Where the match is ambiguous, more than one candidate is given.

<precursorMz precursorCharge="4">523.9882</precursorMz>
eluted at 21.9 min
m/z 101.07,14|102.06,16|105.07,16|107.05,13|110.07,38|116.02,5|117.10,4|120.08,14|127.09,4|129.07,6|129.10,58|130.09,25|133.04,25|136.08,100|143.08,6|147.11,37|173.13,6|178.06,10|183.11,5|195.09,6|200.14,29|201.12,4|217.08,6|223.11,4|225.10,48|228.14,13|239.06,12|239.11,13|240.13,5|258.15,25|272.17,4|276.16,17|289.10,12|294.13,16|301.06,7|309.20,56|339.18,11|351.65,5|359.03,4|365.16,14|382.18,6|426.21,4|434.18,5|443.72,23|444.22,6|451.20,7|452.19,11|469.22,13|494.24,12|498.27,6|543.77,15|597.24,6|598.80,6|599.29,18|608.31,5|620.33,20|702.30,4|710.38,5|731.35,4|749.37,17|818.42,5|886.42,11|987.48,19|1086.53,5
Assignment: SHR[+0.9840]SYSC[+57.0215]QVTHEGSTVEK
How sure: 65%
Also possible: SHRSYSC[+57.0215]Q[+0.9840]VTHEGSTVEK - 30%
Fragment ions under the best match:
136.08,imm. Y
129.10,y1-H2O+
225.10,b2+
110.07,imm. H
147.11,y1+
200.14,internal QV-CO
133.04,imm. C(cam)
130.09,y1-NH3+
258.15,y2-H2O+
443.72,y8++
620.33,y6+
987.48,y9+
599.29,y11-NH3++
276.16,y2+
749.37,y7+
102.06,imm. E
543.77,y10++
101.07,imm. Q
365.16,b3-NH3+
239.11,internal TH
469.22,b4+
228.14,internal QV
289.10,internal C[+57.0215]Q
494.24,y9++
452.19,b4-NH3+
886.42,y8+
451.20,b4-H2O+
598.80,y11-H2O++
173.13,internal VT-CO
382.18,b3+
183.11,internal VT-H2O
351.65,b6-NH3++
1086.53,y10+
201.12,internal VT
731.35,y13++

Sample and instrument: The specimen is from Homo sapiens. Recorded for this sample: run type: fraction series; material: post-mortem brain tissue; clinical group: dementia; fraction: ERLIC fraction 07. The digestion used trypsin. Acquired with HCD fragmentation.